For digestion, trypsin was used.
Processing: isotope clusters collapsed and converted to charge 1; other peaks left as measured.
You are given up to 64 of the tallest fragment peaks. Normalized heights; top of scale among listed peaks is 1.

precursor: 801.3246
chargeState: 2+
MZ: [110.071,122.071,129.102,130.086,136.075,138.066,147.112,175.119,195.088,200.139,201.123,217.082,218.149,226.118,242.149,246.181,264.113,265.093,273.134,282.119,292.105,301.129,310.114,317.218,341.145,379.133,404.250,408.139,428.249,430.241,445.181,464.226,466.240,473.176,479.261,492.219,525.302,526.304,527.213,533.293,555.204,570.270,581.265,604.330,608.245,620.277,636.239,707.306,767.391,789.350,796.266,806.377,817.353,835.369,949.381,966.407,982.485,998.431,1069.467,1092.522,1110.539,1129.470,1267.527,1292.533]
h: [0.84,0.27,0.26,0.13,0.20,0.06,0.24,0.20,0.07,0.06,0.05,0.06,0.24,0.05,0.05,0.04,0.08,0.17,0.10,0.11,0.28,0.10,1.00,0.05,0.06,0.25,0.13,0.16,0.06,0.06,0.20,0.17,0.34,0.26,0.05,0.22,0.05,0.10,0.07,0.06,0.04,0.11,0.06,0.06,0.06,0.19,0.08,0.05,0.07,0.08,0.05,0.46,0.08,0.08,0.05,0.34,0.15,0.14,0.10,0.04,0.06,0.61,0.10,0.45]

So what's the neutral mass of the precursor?
1600.635 Da, which is the difference m/z − 1.00728 multiplied by 2.

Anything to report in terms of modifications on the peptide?
Yes, this peptide carries carbamidomethylation on C6.

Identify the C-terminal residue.
R = arginine.

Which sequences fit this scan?
#1 DGHYYC[+57.0215]PQDYQR, probability 0.99

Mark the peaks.
110.071 (immonium H), 136.075 (immonium Y), 175.119 (y1), 195.088 (GH internal), 226.118 (PQ internal), 273.134 (HY-28 internal), 282.119 (a3), 292.105 (b3-18), 301.129 (HY internal), 310.114 (b3), 341.145 (PQD internal), 445.181 (a4), 466.240 (y3), 473.176 (b4), 581.265 (y4), 608.245 (a5), 636.239 (b5), 789.350 (y6-17), 796.266 (b6), 806.377 (y6), 949.381 (y7-17), 966.407 (y7), 1129.470 (y8), 1292.533 (y9)

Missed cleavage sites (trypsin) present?
The peptide contains none.